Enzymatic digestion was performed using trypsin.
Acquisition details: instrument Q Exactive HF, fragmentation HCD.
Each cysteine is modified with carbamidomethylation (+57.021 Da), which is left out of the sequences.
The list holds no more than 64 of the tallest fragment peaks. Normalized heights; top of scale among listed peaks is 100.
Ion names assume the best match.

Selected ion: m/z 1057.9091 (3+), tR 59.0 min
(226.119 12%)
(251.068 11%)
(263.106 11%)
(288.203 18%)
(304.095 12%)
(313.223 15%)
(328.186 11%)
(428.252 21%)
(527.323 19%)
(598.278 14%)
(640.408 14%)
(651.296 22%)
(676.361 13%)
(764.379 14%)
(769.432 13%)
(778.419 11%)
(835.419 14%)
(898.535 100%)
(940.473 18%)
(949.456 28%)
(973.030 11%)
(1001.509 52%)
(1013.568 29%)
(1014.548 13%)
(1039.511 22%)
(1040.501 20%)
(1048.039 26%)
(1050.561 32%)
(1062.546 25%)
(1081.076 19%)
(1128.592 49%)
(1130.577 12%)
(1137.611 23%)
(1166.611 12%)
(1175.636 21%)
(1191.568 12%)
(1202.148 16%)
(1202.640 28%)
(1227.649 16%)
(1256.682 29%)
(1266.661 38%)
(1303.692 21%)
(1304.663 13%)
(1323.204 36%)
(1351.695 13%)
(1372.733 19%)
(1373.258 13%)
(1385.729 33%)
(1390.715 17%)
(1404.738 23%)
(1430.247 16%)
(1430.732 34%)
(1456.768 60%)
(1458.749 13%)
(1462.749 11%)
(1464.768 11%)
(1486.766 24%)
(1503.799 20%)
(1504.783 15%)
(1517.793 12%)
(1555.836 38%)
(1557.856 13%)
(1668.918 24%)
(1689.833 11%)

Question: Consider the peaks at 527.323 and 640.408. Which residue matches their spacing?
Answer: Gap: 113.085 | Match: leucine or isoleucine (L/I) | Residue mass: 113.084

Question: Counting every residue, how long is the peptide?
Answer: Its length is 28 residues.

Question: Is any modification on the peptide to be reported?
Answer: Modifications to report: none.

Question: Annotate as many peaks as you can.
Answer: 288.203 = y2 +LR, 898.535 = y8, 1013.568 = y9 +D, 1128.592 = y10 +D, 1256.682 = y11 +K, 1385.729 = y12 +E, 1456.768 = y13 +A, 1555.836 = y14 +V, 778.419 = y14^2+, 1668.918 = y15 +I, 973.030 = y17^2+ +YL, 1081.076 = y19^2+ +TD, 1202.148 = y21^2+ +EI, 1266.661 = y22^2+ +E, 1323.204 = y23^2+ +L, 1372.733 = y24^2+ +V, 1430.247 = y25^2+ +D, 313.223 = b3 +AKL, 428.252 = b4 +D, 527.323 = b5 +V, 640.408 = b6 +L, 1227.649 = b11, 1390.715 = b12 +Y, 1503.799 = b13 +L, 1137.611 = b20^2+, 328.186 = internal-LDV, 1202.640 = y21^2+ 13C

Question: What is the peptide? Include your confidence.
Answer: AKLDVLEEITDYLIVAEKDDPTLVAELR - 99%